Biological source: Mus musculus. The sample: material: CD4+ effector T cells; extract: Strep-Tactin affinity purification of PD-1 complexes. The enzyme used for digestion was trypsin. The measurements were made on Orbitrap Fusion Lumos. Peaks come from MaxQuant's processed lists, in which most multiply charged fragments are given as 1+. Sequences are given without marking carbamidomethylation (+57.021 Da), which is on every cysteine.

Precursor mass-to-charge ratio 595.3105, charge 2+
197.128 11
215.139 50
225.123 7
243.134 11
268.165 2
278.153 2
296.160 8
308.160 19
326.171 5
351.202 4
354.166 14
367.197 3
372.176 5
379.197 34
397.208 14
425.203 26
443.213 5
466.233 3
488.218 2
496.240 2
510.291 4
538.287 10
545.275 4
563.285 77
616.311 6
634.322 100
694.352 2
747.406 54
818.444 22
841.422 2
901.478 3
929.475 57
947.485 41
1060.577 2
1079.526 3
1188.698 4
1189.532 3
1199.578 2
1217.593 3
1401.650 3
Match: EIT(+27.99)ALAPSTMK
Chance of being right: 0.90
Formula: C51H88N12O18S | Backbone bonds with an ion: 9 of 10 | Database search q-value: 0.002
Peak assignments:
197.128 11 n/a
215.139 50 a2
225.123 7 b2-18
243.134 11 b2
268.165 2 n/a
278.153 2 y2
296.160 8 n/a
308.160 19 n/a
326.171 5 n/a
351.202 4 n/a
354.166 14 b3-18
367.197 3 n/a
372.176 5 b3
379.197 34 y3
397.208 14 n/a
425.203 26 b4-18
443.213 5 b4
466.233 3 y4
488.218 2 n/a
496.240 2 n/a
510.291 4 n/a
538.287 10 b5-18
545.275 4 y5-18
563.285 77 y5
616.311 6 y6-18
634.322 100 y6
694.352 2 n/a
747.406 54 y7
818.444 22 y8
841.422 2 n/a
901.478 3 n/a
929.475 57 y9-18
947.485 41 y9
1060.577 2 y10
1079.526 3 n/a
1188.698 4 n/a
1189.532 3 n/a
1199.578 2 n/a
1217.593 3 n/a
1401.650 3 n/a